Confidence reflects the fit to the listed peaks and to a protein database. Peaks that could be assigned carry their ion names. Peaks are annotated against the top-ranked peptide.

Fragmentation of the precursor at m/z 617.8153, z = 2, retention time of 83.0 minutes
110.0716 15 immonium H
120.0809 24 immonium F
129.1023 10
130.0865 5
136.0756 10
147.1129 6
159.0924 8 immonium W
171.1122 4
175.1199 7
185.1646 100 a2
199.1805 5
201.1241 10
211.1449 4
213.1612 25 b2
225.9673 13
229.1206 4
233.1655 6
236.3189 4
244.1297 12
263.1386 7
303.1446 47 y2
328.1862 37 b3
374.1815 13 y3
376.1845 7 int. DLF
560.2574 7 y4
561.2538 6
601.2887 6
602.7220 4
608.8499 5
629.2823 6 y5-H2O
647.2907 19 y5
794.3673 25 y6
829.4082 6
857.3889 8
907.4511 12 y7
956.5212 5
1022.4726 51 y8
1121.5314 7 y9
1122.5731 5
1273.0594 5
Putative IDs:
- LVDLFSWAHF, almost certain
Monoisotopic mass: 1233.6182 Da
Precursor mass error: -1.8 ppm
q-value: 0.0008
Termini: one end was not made by the enzyme

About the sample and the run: The sample analysed here came from Scophthalmus maximus. Sample details: material: liver lipid droplets; time: 48 hours post-injection; treatment: PBS injection (control). Protein digestion was performed with trypsin. Tandem mass spectra were obtained on Q Exactive HF by means of HCD fragmentation.